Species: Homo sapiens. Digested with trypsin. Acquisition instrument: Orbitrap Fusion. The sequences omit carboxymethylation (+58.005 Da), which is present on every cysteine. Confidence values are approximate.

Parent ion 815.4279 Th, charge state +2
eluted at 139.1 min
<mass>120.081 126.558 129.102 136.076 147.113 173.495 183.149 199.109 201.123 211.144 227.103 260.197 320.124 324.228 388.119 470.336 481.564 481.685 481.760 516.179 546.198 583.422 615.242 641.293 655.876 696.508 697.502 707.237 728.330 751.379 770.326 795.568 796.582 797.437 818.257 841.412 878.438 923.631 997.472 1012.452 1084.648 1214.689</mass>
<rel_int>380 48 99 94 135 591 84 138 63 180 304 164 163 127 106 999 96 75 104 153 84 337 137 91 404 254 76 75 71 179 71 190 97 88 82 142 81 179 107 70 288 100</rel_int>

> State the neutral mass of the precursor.
With 1.00728 as the proton mass, (m/z − 1.00728) × 2 = 1628.841 Da.

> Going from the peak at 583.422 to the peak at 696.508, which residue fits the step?
The distance between the peaks is 113.086, which fits the residue mass of leucine or isoleucine (L/I), 113.084.

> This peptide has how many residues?
Length: 14 residues.

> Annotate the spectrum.
147.113 = y1; 260.197 = y2; 470.336 = y4; 583.422 = y5; 696.508 = y6; 795.568 = y7; 923.631 = y8; 1084.648 = y9; 655.876 = y11 2+; 320.124 = b3; 707.237 = b6; 129.102 = y1-H2O; 818.257 = b7-NH3; 183.149 = internal LP-CO; 199.109 = internal PE-CO; 211.144 = internal LP; 227.103 = internal PE; 324.228 = internal ILP; 388.119 = internal PEC; 516.179 = internal PECQ; 615.242 = internal PECQV; 728.330 = internal PECQVI; 120.081 = imm(F)

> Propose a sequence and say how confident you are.
1) FGDPECQVILPLLK (prob. 99%)

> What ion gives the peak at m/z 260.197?
Peak m/z 260.197 -> y2: the last 2 residues (LK), charge 1+.

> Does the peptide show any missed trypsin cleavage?
No missed sites.

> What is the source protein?
Trifunctional purine biosynthetic protein adenosine-3 (GART, P22102), residues 293 to 306.

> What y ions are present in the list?
y1, y2, y4, y5, y6, y7, y8, y9 and y11.